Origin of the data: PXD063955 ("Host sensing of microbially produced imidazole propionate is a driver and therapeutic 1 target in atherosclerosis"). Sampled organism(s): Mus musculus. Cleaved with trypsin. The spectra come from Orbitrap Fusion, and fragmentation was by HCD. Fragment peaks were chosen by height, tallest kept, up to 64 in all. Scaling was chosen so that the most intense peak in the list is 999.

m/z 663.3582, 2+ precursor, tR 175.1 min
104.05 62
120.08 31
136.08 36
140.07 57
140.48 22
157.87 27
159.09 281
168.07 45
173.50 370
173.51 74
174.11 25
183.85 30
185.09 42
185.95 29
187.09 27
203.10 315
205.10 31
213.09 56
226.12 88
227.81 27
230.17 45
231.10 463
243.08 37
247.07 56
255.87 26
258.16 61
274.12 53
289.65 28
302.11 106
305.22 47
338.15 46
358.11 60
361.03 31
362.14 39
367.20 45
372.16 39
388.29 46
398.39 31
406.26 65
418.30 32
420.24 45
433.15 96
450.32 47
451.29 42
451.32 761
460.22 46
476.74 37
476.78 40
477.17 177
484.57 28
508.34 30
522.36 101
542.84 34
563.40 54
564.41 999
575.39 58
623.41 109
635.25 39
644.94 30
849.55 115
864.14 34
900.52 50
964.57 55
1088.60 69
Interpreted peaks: y1 +K[TMTpro] 451.32; y2 +L 564.41; y4 +WV 849.55; y5 +D 964.57; b2 +TE 231.10; b3 +M 362.14; b4 +D 477.17; b2-H2O 213.09; a2 203.10; int(MD) 247.07; int(DW-CO) 274.12; int(DW) 302.11; int(MDW) 433.15; immonium M 104.05; immonium W 159.09; intact tag 305.22
Suggested sequence: TEMDWVLK[TMTpro] (fairly high)
Modifications: a TMTpro tag on K8
Molecular formula: C54[13C]7H97N11[15N]2O17S
Calculated mass: 1324.7022 Da
Precursor error: -0.2 ppm
Explained intensity: 60%
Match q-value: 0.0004
Source protein: Heterogeneous nuclear ribonucleoprotein F (Hnrnpf, Q9Z2X1)
Protein positions: 91-98
Measured neutral mass: 1324.702 Da
Order not shown by the fragments: T1-E2, W5-V6